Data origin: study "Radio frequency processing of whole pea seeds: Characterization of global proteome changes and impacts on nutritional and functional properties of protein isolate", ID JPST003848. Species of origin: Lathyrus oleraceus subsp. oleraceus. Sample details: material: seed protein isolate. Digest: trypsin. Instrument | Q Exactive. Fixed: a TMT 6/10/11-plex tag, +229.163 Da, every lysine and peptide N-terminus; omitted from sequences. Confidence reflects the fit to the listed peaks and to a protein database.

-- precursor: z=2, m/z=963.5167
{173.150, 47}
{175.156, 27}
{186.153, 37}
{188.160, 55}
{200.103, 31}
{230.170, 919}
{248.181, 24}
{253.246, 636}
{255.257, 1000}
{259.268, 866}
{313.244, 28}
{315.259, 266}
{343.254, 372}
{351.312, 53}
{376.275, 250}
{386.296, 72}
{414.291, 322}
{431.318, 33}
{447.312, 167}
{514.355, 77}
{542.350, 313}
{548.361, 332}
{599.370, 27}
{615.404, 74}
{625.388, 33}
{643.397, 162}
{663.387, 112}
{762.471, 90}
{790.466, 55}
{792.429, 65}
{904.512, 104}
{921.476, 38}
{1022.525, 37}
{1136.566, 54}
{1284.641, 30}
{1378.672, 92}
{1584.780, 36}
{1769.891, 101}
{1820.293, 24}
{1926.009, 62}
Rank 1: LAQTFNTEEDTAK [0.99]
Modifications: only the fixed ones | Calculated mass: 1925.0148 Da | Intensity explained: 57% | Cleavage: one end was not made by the enzyme | Residues whose order the peaks leave open: none
Fragment matches:
- 376.275: y1
- 447.312: y2
- 548.361: y3
- 663.387: y4
- 792.429: y5
- 921.476: y6
- 1022.525: y7
- 1136.566: y8
- 343.254: b1
- 414.291: b2
- 542.350: b3
- 643.397: b4
- 790.466: b5
- 904.512: b6
- 1378.672: b10
- 625.388: b4-H2O
- 315.259: a1
- 386.296: a2
- 514.355: a3
- 615.404: a4
- 762.471: a5
- 200.103: int(AQ)
- 230.170: whole tag